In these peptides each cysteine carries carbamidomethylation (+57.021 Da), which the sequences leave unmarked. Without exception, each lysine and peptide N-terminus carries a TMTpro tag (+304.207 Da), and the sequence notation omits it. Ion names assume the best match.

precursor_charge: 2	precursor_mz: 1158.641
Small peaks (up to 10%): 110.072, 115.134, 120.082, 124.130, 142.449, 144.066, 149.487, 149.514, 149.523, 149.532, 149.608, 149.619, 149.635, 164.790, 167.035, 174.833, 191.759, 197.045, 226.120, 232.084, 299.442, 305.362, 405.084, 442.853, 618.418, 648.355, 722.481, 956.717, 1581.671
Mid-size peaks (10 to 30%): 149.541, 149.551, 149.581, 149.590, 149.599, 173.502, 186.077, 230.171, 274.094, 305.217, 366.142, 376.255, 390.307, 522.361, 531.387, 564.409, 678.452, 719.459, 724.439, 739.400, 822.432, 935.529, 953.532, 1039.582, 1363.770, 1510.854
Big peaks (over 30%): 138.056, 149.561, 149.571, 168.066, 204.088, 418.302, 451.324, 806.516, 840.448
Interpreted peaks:
ion	m/z
y1+	451.324
y2+	564.409
y3+	724.439
y6+	1039.582
y9+	1363.770
b1+	376.255
b4+	739.400
b5+	840.448
b6+	953.532
b5-H2O+	822.432
b6-H2O+	935.529
imm F	120.082
cleaved tag	305.217
Top candidate: ASFETLPNISDLCLK
Assignment confidence: firm
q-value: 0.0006
Protein's organism: Mus musculus
Measured neutral mass: 2315.267 Da
Residues whose order the peaks leave open: S2-E4, P7-I9, S10-L12
Further peaks fit a co-eluting peptide: ILFQPQTAVYESLAK [z=2] - y2+ 522.361, b2+ 531.387, b3+ 678.452, y4+ 722.481, b4+ 806.516, y11+ 1510.854

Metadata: Derived from Mus musculus. The study tests whether the microbial metabolite imidazole propionate (ImP) drives atherosclerosis through the imidazoline-1 receptor in myeloid cells. Mouse bone marrow-derived macrophages and embryonic fibroblasts were treated in vitro with or without ImP (10 µM), with or without the receptor antagonist AGN192403, for 3 h, then analysed by proteomics and phosphoproteomics. Proteins were subjected to digestion with trypsin. For these measurements the instrument was Orbitrap Fusion and fragmentation was done by HCD.